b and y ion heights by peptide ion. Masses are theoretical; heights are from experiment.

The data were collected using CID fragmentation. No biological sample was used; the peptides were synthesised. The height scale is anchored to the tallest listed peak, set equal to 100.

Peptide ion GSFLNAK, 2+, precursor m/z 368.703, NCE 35
{145.061, 31} (b2) | {147.113, 6} (y1) | {218.150, 3} (y2) | {292.129, 6} (b3) | {296.676, 47} (y5(2+))
{332.193, 19} (y3) | {340.192, 14} (y6(2+)) | {405.213, 8} (b4) | {445.277, 47} (y4) | {592.345, 100} (y5)

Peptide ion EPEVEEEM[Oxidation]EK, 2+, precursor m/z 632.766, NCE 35
{276.155, 3} (y2) | {405.663, 1} (y6(2+)) | {423.191, 14} (y3) | {455.214, 2} (b4) | {519.718, 9} (y8(2+))
{552.233, 31} (y4) | {568.245, 1} (y9(2+)) | {584.256, 1} (b5) | {681.276, 68} (y5) | {810.319, 100} (y6)
{909.387, 18} (y7) | {1038.430, 4} (y8)

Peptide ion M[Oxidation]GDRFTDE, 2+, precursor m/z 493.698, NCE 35
{148.060, 14} (y1) | {205.064, 5} (b2) | {263.087, 60} (y2) | {312.134, 1} (b5(2+)) | {320.091, 4} (b3)
{362.658, 6} (b6(2+)) | {364.135, 14} (y3) | {420.171, 91} (b7(2+)) | {476.192, 33} (b4) | {511.203, 12} (y4)
{623.261, 31} (b5) | {667.305, 13} (y5) | {724.308, 100} (b6) | {782.332, 9} (y6) | {839.335, 92} (b7)